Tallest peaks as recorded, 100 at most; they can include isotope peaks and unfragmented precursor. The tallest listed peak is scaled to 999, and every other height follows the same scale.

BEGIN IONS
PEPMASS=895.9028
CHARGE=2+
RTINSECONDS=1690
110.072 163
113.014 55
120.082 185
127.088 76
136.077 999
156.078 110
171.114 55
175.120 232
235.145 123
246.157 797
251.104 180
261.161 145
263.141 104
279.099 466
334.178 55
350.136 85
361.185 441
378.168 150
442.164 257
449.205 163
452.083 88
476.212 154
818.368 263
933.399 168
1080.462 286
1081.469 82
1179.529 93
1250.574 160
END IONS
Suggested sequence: YDYVAVFN(+0.98)GGEVN(+0.98)DAR (99%)
Molecular formula: C79H111N19O29
Precursor error: +6.4 ppm
Cleavages seen: 11 of 15
Protein: Procollagen C-endopeptidase enhancer 2 (PCOLCE2, Q9UKZ9)
Position in protein: 210-225
Protein's organism: Homo sapiens
Marked peaks: 175.120 -> y1, 246.157 -> y2, 361.185 -> y3, 476.212 -> y4, 818.368 -> y8, 933.399 -> y9, 1080.462 -> y10, 1179.529 -> y11, 1250.574 -> y12, 279.099 -> b2, 442.164 -> b3, 251.104 -> a2, 171.114 -> internal-VA, 235.145 -> internal-YV-CO, 263.141 -> internal-YV, 334.178 -> internal-YVA, 378.168 -> internal-DYV, 449.205 -> internal-DYVA, 120.082 -> F immonium, 136.077 -> Y immonium, 1081.469 -> y10 M+1

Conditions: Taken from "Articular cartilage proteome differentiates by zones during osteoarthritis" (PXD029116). Taxonomy: Homo sapiens. Conditions of this sample: material: articular cartilage; extract: middle zone. Enzyme: trypsin. The experiment used Q Exactive as its mass spectrometer.